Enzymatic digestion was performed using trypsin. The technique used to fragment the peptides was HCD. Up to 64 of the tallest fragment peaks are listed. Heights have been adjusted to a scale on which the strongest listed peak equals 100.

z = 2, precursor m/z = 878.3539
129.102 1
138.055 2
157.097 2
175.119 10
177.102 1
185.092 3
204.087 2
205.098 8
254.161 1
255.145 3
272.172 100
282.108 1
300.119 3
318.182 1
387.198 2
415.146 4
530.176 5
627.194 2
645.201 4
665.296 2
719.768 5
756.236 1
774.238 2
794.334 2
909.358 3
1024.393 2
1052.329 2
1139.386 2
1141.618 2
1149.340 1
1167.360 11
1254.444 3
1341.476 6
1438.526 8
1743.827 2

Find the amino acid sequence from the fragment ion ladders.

A precursor at m/z 878.3539 with charge 2+ means a neutral mass of 1754.693 Da.

Start at 19.018 (water plus a proton) and follow the y series from the C-terminus:
y1 175.119: +156.101 = R
y2 272.172: +97.053 = P
y3 387.198: +115.026 = D
y5 665.296: +278.098 = a gap that fits D + Y, or F + M (order open)
y6 794.334: +129.038 = E
y7 909.358: +115.024 = D
y8 1024.393: +115.035 = D
y10 1254.444: +230.051 = a mass that would fit D + D
y11 1341.476: +87.032 = S
y12 1438.526: +97.050 = P
Mass difference, last y ion to MH+: 317.17 = unidentified residues

Reading the b ions from the N-terminus, with a proton (1.007) as the start:
b2 205.098: +204.091 = a gap that fits F + G (order open)
b3 318.182: +113.084 = L/I

Together the steps give (204.091 Da)LPS(230.051 Da)DDE(278.098 Da)DPR, with each open stretch written as its mass. Read L as L or I.

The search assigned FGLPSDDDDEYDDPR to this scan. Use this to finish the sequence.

204.091: FG, 204.090 by calculation
230.051: DD, 230.054 by calculation
278.098: YD, 278.090 by calculation
The peptide's calculated mass is 1754.691 Da.

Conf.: almost certain
Peaks accounted for: 175.12 (y1), 272.17 (y2), 387.20 (y3), 665.30 (y5), 794.33 (y6), 909.36 (y7), 1024.39 (y8), 1254.44 (y10), 1341.48 (y11), 1438.53 (y12), 719.77 (y12^2), 205.10 (b2), 318.18 (b3), 254.16 (y2-H2O), 255.15 (y2-NH3), 177.10 (a2), 157.10 (internal PS-CO), 185.09 (internal PS), 282.11 (internal PSD-H2O), 300.12 (internal PSD), 415.15 (internal PSDD), 530.18 (internal PSDDD), 645.20 (internal PSDDDD)